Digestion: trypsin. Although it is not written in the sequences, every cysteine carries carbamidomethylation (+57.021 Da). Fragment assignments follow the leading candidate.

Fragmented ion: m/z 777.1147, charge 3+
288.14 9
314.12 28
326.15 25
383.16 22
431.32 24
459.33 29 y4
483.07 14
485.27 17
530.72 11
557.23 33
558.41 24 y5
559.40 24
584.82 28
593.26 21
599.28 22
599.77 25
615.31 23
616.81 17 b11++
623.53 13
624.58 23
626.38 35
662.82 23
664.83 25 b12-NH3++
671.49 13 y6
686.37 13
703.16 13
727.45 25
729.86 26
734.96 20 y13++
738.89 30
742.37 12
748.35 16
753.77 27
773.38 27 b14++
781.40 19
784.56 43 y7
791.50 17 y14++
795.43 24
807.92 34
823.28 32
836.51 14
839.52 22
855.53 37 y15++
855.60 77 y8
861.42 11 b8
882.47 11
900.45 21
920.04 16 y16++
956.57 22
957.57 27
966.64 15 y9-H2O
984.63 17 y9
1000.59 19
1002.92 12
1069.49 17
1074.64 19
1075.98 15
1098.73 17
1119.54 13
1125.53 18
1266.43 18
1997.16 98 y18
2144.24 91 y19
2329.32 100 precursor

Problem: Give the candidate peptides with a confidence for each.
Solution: ANFSAEQIKENLEALLVALKK
Confidence in the match: confident, 99%
Competing matches: -

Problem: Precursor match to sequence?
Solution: From the calculated m/z, 777.1090, an error of +7.3 ppm follows.